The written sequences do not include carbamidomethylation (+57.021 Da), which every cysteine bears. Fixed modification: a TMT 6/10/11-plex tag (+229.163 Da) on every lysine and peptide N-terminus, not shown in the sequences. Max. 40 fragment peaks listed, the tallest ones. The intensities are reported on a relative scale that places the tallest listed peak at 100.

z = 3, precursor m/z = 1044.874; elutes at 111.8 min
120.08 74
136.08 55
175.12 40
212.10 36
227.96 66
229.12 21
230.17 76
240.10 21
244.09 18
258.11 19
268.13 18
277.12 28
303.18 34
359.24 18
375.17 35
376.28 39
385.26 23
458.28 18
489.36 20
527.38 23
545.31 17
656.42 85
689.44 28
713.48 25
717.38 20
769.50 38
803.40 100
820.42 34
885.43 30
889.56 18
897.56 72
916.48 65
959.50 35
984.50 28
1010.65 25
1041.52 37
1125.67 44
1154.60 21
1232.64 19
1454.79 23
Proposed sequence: SNPENNVGLMTLSNTVEVLATLTSDAGR
Confidence: fairly high, 90%
Could also be: none
Mods: only the fixed ones | Elemental formula: C128[13C]4H223N36[15N]O48S | Intensity explained: 30% | Backbone bonds with an ion: 8 of 27 | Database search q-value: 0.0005 | Species: Drosophila melanogaster | Observed mass: 3131.600 Da | Residues the ladder does not order: S1-N6, M10-V16, E17-A20, T21-D25, A26-G27
Fragment ions: y1 175.12, y3 303.18, y8 820.42, y12 1232.64, b6 885.43, b7 984.50, b8 1041.52, b9 1154.60, y8-NH3 803.40, internal-DAG 244.09, tag ion 230.17

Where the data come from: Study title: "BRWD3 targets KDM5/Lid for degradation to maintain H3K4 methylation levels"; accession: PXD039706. Taxonomy: Drosophila melanogaster. Sample details: material: embryos; time: 18-24 h after egg laying; extract: anti-HA immunoprecipitation; mixed conditions: BRWD3-HA IP and Oregon-R control IP, 3 replicates each. Peptides were produced with trypsin as the protease. Setup: Orbitrap Fusion, HCD.